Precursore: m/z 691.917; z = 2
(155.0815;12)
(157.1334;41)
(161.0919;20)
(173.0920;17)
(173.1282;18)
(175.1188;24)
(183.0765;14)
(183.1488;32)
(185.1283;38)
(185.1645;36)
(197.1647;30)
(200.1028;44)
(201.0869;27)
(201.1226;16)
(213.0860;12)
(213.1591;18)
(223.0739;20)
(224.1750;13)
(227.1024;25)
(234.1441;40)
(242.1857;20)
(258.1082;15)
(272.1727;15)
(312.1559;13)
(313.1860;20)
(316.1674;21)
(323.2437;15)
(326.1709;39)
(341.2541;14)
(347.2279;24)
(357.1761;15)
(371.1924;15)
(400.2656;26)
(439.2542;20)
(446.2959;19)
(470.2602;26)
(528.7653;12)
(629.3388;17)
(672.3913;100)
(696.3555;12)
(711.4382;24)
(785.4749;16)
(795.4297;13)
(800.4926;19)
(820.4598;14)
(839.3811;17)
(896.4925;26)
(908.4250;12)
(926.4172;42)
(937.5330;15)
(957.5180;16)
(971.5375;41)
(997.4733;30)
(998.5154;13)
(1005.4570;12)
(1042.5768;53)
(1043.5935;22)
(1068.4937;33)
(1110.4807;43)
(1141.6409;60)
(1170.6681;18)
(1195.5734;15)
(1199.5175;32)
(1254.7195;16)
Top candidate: KIVAGEIPEVLSK, 99%
Mods: none
Molecular formula: C63H111N15O19
Theoretical neutral mass: 1381.8181 Da
Intensity explained: 37%
Cleavages seen: 9 of 12
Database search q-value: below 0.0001
From protein: ATP-dependent Clp protease, ATP-binding subunit ClpA (clpA, Q5LNN4)
Location: 242-254
Order not shown by the fragments: G5-E6, P8-E9, S12-K13
Interpreted peaks: 234.1441 is y2 | 347.2279 is y3 | 446.2959 is y4 | 672.3913 is y6 | 785.4749 is y7 | 971.5375 is y9 | 1042.5768 is y10 | 1141.6409 is y11 | 1254.7195 is y12 | 242.1857 is b2 | 341.2541 is b3 | 711.4382 is b7 | 937.5330 is b9 | 224.1750 is b2-H2O | 323.2437 is b3-H2O | 258.1082 is int. AGE | 326.1709 is int. PEV | 357.1761 is int. VAGE | 371.1924 is int. AGEI | 439.2542 is int. IPEV

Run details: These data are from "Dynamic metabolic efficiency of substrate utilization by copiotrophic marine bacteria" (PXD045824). Species in the dataset: Alteromonas macleodii and Ruegeria pomeroyi DSS-3. Sample conditions: strain: DSS-3; material: cells; medium: acetate. Digestion of the proteins employed trypsin. Instrument | Orbitrap Fusion.